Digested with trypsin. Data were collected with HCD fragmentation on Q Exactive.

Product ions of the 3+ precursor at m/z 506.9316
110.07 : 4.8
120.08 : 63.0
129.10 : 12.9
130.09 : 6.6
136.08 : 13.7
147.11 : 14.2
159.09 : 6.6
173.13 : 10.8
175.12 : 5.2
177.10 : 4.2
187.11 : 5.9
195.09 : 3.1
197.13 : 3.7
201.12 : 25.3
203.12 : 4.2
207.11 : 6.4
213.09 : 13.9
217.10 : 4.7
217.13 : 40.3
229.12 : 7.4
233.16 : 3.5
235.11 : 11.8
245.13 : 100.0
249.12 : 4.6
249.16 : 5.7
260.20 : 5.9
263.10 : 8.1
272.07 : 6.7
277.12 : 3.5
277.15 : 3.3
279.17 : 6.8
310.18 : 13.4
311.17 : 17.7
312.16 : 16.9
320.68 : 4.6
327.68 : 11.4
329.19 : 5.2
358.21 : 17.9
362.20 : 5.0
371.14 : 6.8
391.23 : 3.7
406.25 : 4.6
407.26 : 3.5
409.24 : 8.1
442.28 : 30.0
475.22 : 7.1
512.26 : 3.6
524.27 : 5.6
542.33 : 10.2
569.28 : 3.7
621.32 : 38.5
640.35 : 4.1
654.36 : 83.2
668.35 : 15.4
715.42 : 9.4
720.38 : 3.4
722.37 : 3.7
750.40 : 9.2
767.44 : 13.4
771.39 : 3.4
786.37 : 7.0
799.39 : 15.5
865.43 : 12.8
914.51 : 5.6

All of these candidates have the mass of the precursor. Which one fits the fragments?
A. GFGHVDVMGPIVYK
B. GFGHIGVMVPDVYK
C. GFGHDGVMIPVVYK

It's B: GFGHIGVMVPDVYK. The number of matched b and y ions is 3 for A, 10 for B and 3 for C.

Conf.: 0.99
What each peak is: immonium H 110.07, immonium F 120.08, y1-H2O 129.10, y1-NH3 130.09, immonium Y 136.08, y1 147.11, a2 177.10, y2 310.18, y5++ 311.17, internal VPD 312.16, y3-H2O 391.23, y3 409.24, internal PDVY 475.22, b5 512.26, y4 524.27, b6 569.28, y5 621.32, b7 668.35, y13-H2O++ 722.37, a8 771.39, b8 799.39